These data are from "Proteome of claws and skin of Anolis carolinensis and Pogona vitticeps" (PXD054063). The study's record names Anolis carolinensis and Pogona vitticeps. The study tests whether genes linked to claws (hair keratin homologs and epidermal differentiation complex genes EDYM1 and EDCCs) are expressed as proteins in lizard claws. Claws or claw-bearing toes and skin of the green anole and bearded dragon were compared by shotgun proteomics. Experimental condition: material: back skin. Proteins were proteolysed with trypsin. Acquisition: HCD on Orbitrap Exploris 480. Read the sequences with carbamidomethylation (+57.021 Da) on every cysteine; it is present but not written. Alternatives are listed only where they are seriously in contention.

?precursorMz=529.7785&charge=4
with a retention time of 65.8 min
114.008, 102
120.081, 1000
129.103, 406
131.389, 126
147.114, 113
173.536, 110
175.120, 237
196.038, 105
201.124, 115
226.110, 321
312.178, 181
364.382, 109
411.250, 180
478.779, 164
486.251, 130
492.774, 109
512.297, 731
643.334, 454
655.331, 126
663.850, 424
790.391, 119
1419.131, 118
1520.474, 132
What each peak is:
175.120	y1+ +R
312.178	y2+ +H
411.250	y3+ +V
512.297	y4+ +T
643.334	y5+ +M
790.391	y6+ +F
486.251	b4+
492.774	b9++
663.850	b12++ +IND
655.331	b12-NH3++
201.124	internal-TV
120.081	F immonium
Rank 1: KVEEKVDGVINDFMTVHR
Estimated probability: 0.90
PTMs: none; Calculated monoisotopic mass: 2115.0783 Da; Precursor error: +3.1 ppm; From protein: Phospholipase A2 inhibitor alpha-like protein (LOC110083680, A0A6J0UB20); Location: 37-54; Measured neutral mass: 2115.085 Da; Residues the ladder does not order: K1-E4, K5-V9, I10-D12